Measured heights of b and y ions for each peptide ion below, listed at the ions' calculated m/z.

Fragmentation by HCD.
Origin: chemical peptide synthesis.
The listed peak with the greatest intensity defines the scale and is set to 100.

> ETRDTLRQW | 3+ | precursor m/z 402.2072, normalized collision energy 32
205.097(12%) = y1
387.199(10%) = b3
436.733(34%) = b7 2+
487.762(11%) = y7 2+
489.257(100%) = y3
500.762(13%) = b8 2+
502.226(10%) = b4
538.286(32%) = y8 2+
602.341(32%) = y4
603.273(8%) = b5
703.389(5%) = y5
716.357(6%) = b6
818.416(4%) = y6

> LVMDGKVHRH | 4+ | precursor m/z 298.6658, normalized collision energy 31
156.077(66%) = y1
213.160(9%) = b2
225.122(13%) = y3 2+
245.145(5%) = y6 3+
274.656(14%) = y4 2+
294.162(15%) = b8 3+
312.178(63%) = y2
338.704(13%) = y5 2+
367.214(75%) = y6 2+
424.728(74%) = y7 2+
449.237(100%) = y3
490.248(24%) = y8 2+
548.305(79%) = y4
676.400(6%) = y5
733.422(16%) = y6
848.449(18%) = y7

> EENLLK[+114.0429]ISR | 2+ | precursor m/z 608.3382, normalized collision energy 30
175.119(12%) = y1
259.092(16%) = b2
262.151(36%) = y2
365.732(5%) = y5 2+
373.135(26%) = b3
375.235(51%) = y3
422.274(6%) = y6 2+
479.296(6%) = y7 2+
486.219(12%) = b4
543.817(2%) = y8 2+
617.373(98%) = y4
730.457(100%) = y5
841.441(3%) = b6
843.541(27%) = y6
957.584(35%) = y7

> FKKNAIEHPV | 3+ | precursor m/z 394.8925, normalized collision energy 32
118.086(3%) = y1
215.139(100%) = y2
276.171(5%) = b2
352.198(7%) = y3
454.253(5%) = y8 2+
481.241(13%) = y4
484.769(8%) = b8 2+
518.309(11%) = b4
589.346(8%) = b5
594.325(6%) = y5
665.362(6%) = y6
779.405(5%) = y7
831.472(4%) = b7
907.500(3%) = y8

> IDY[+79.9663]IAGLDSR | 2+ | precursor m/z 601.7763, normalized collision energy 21
175.119(4%) = y1
229.118(29%) = b2
262.151(39%) = y2
377.178(40%) = y3
472.148(61%) = b3
487.721(5%) = y8 2+
490.262(14%) = y4
545.234(26%) = y9 2+
547.283(99%) = y5
585.232(59%) = b4
618.321(100%) = y6
656.269(43%) = b5
713.291(13%) = b6
731.405(33%) = y7
826.375(21%) = b7
941.402(18%) = b8
974.434(43%) = y8
1028.434(1%) = b9
1089.461(27%) = y9

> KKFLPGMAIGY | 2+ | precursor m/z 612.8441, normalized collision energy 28
182.081(51%) = y1
239.103(89%) = y2
257.197(15%) = b2
352.187(23%) = y3
401.736(7%) = b7 2+
404.266(7%) = b3
437.254(50%) = b8 2+
493.796(46%) = b9 2+
517.350(69%) = b4
522.307(29%) = b10 2+
614.402(4%) = b5
671.424(3%) = b6
708.339(80%) = y7
802.464(19%) = b7
821.423(7%) = y8
873.502(100%) = b8
986.586(79%) = b9
1043.607(27%) = b10
1096.586(5%) = y10

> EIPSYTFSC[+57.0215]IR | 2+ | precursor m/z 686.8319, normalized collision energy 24
175.119(1%) = y1
243.134(4%) = b2
517.242(1%) = y8 2+
535.266(3%) = y4
565.769(100%) = y9 2+
682.334(4%) = y5
783.382(7%) = y6
946.445(5%) = y7
1033.477(4%) = y8
1130.530(15%) = y9

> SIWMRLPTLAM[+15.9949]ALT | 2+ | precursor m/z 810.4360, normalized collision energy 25
120.066(1%) = y1
233.150(4%) = y2
304.187(2%) = y3
451.222(5%) = y4
493.268(1%) = b8 2+
518.243(3%) = b4
522.259(6%) = y5
549.810(3%) = b9 2+
585.329(14%) = b10 2+
635.343(2%) = y6
658.846(71%) = b11 2+
674.344(6%) = b5
694.365(100%) = b12 2+
750.907(29%) = b13 2+
787.428(27%) = b6
833.444(13%) = y8
884.481(2%) = b7
946.528(2%) = y9
985.529(7%) = b8
1098.613(20%) = b9
1102.629(3%) = y10
1169.650(16%) = b10
1316.685(8%) = b11
1387.723(7%) = b12